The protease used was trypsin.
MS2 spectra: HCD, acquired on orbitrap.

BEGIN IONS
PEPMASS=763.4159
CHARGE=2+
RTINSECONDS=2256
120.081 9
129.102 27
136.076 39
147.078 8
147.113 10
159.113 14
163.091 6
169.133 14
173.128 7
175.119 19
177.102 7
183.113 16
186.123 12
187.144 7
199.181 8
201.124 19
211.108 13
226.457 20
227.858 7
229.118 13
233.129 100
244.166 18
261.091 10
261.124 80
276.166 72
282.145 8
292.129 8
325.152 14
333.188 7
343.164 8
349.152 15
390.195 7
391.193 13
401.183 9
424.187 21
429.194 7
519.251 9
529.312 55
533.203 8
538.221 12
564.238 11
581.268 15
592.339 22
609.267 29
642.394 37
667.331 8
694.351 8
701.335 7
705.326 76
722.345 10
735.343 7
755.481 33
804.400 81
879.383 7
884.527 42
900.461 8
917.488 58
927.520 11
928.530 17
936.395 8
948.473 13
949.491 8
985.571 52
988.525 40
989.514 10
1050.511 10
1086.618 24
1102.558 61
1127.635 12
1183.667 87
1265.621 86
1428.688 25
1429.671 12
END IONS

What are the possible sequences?
1. EVNPTTEILPVSAR (very high, 99%)

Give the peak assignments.
175.119	y1+
201.124	a2+
211.108	b2-H2O+
229.118	b2+
325.152	b3-H2O+
333.188	y3+
343.164	b3+
529.312	y5+
592.339	y11++
642.394	y6+
755.481	y7+
884.527	y8+
985.571	y9+
1086.618	y10+
1183.667	y11+

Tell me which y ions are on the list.
y1, y3, y5, y6, y7, y8, y9, y10 and y11.

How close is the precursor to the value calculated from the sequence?
We calculate m/z 763.4147, so the error is +1.6 ppm.

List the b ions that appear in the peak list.
b2 and b3.

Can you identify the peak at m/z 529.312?
The ion y5+ gives the peak at m/z 529.312; it corresponds to the last 5 residues (PVSAR), charge 1+.